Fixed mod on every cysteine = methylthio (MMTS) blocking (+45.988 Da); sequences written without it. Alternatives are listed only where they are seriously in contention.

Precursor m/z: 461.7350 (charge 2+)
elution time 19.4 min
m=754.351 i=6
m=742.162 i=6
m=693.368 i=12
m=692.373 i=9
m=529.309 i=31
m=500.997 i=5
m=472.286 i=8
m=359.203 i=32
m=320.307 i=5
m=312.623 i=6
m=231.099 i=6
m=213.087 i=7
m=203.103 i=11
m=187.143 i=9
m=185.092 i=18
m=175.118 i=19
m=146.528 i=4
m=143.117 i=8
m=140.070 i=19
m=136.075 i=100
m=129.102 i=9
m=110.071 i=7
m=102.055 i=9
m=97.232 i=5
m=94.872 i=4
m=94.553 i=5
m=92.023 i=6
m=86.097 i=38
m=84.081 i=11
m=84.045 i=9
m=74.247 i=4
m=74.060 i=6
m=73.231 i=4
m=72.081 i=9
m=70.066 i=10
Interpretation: ETYGISPR
Chance of being right: 0.99
Could also be: n/a
Mods: none; Matched intensity: 68%; Bonds covered: 5 of 7; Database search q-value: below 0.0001; Neutral mass: 921.455 Da; Residues the ladder does not order: E1-T2, S6-P7
Peaks accounted for: y1+ = 175.118 | y3+ = 359.203 | y4+ = 472.286 | y5+ = 529.309 | y6+ = 692.373 | b2+ = 231.099 | b2-H2O+ = 213.087 | a1+ = 102.055 | a2+ = 203.103 | internal SP = 185.092 | imm. P = 70.066 | imm. T = 74.060 | imm. E-H2O = 84.045 | imm. L/I = 86.097 | imm. Y = 136.075

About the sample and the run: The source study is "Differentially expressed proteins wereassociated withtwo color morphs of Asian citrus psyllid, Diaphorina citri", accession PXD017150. Material from Diaphorina citri was analysed. Protease used: trypsin. Mass spectrometer used: Q Exactive.